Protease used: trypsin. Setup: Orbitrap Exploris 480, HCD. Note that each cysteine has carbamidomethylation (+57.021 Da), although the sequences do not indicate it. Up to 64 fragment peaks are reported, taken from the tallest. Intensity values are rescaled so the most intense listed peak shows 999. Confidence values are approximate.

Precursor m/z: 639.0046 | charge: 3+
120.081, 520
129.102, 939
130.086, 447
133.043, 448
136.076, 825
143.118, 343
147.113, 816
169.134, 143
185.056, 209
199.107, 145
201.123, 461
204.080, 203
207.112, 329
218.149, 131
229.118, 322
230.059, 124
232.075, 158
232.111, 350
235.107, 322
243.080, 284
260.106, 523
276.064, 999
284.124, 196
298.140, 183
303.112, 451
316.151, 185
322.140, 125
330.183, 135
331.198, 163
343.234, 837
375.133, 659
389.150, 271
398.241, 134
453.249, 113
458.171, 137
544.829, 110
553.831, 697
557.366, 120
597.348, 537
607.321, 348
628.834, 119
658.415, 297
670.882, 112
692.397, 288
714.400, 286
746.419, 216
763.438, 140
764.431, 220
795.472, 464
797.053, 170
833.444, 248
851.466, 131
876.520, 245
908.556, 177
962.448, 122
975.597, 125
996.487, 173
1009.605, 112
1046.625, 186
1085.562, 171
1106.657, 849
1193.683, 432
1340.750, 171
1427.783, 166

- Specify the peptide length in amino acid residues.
  17 residues in total.

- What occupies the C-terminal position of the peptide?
  Lysine (K)

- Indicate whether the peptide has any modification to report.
  No, none to report.

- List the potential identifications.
  - VCDLSFSPTIHTTLPVK [99%]

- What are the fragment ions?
  Imm-F 120.081
y1-H2O 129.102
y1-NH3 130.086
Imm-C(cam) 133.043
y1 147.113
internal PT 199.107
internal LS 201.123
internal SF-CO 207.112
internal DL 229.118
a2 232.111
internal SF 235.107
b2 260.106
internal CD 276.064
internal DLS-H2O 298.140
internal DLS 316.151
internal SFS 322.140
y3 343.234
b3 375.133
internal CDL 389.150
y7^2+ 398.241
internal TIHT 453.249
y10-H2O^2+ 544.829
y10^2+ 553.831
y5 557.366
y11^2+ 597.348
y6 658.415
y12^2+ 670.882
y13^2+ 714.400
y7 795.472
y8 908.556
y9 1009.605
y10 1106.657
y11 1193.683
y12 1340.750
y13 1427.783

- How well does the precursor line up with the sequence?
  Since the calculated m/z is 639.0046, the error works out to -0.1 ppm.

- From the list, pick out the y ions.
  y1, y3, y5, y6, y7, y8, y9, y10, y11, y12 and y13.